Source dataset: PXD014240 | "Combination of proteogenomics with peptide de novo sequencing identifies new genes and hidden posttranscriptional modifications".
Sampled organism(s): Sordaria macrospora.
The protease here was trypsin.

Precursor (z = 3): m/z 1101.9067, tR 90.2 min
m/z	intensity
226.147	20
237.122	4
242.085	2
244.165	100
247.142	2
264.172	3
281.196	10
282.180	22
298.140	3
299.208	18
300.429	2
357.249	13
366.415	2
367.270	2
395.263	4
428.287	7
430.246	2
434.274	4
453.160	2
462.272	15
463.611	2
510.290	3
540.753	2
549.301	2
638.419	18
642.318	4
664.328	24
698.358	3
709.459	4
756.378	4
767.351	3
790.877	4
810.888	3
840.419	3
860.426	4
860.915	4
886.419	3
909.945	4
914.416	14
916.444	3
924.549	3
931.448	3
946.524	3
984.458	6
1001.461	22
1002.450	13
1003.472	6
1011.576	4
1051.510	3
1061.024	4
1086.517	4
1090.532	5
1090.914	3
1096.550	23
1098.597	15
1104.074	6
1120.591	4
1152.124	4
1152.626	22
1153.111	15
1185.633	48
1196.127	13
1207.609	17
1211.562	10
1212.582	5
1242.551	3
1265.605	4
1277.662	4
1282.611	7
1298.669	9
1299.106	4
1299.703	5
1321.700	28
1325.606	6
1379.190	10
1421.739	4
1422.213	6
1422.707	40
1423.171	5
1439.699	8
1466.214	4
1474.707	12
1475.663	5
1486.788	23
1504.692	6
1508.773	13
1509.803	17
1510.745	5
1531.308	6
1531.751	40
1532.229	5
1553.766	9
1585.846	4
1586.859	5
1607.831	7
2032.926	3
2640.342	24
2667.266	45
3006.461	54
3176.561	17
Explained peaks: none
Assignment: unassigned
Measured neutral mass: 3302.698 Da